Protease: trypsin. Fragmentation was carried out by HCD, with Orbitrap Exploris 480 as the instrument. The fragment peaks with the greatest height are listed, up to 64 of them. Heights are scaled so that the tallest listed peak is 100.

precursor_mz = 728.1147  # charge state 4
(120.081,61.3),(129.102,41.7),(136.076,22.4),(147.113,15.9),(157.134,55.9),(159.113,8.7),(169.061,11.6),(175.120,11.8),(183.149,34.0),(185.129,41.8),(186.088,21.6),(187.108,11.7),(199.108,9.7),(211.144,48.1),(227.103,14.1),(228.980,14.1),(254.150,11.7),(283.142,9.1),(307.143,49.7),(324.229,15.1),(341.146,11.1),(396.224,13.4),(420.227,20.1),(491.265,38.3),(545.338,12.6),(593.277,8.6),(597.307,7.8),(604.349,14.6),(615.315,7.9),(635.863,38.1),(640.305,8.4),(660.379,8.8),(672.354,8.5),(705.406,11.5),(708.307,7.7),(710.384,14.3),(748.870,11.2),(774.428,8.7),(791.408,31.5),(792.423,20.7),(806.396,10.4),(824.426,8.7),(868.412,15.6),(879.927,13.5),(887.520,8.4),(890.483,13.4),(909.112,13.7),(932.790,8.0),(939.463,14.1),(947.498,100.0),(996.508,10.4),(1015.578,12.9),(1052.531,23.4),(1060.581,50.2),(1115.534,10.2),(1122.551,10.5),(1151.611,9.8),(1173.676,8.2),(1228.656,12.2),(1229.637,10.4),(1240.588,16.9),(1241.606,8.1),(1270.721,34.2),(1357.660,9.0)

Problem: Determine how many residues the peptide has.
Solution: Peptide length = 28 residues.

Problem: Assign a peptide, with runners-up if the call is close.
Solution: IASVASHSALDVFDGAKDEGFSTIALC(cam)K
Match confidence: confident

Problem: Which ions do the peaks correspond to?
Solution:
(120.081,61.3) immonium F,(129.102,41.7) y1-18,(136.076,22.4) ?,(147.113,15.9) y1,(157.134,55.9) a2,(159.113,8.7) ?,(169.061,11.6) ?,(175.120,11.8) ?,(183.149,34.0) ?,(185.129,41.8) b2,(186.088,21.6) ?,(187.108,11.7) ?,(199.108,9.7) ?,(211.144,48.1) ?,(227.103,14.1) ?,(228.980,14.1) ?,(254.150,11.7) b3-18,(283.142,9.1) ?,(307.143,49.7) y2,(324.229,15.1) ?,(341.146,11.1) ?,(396.224,13.4) ?,(420.227,20.1) y3,(491.265,38.3) y4,(545.338,12.6) ?,(593.277,8.6) ?,(597.307,7.8) ?,(604.349,14.6) y5,(615.315,7.9) ?,(635.863,38.1) ?,(640.305,8.4) ?,(660.379,8.8) ?,(672.354,8.5) ?,(705.406,11.5) y6,(708.307,7.7) ?,(710.384,14.3) ?,(748.870,11.2) y14^2+,(774.428,8.7) y7-18,(791.408,31.5) ?,(792.423,20.7) y7,(806.396,10.4) y15^2+,(824.426,8.7) b9,(868.412,15.6) ?,(879.927,13.5) y16^2+,(887.520,8.4) ?,(890.483,13.4) ?,(909.112,13.7) y26^3+,(932.790,8.0) y27^3+,(939.463,14.1) ?,(947.498,100.0) ?,(996.508,10.4) y9,(1015.578,12.9) ?,(1052.531,23.4) b11,(1060.581,50.2) ?,(1115.534,10.2) ?,(1122.551,10.5) y21^2+,(1151.611,9.8) b12,(1173.676,8.2) ?,(1228.656,12.2) ?,(1229.637,10.4) ?,(1240.588,16.9) y11,(1241.606,8.1) ?,(1270.721,34.2) ?,(1357.660,9.0) ?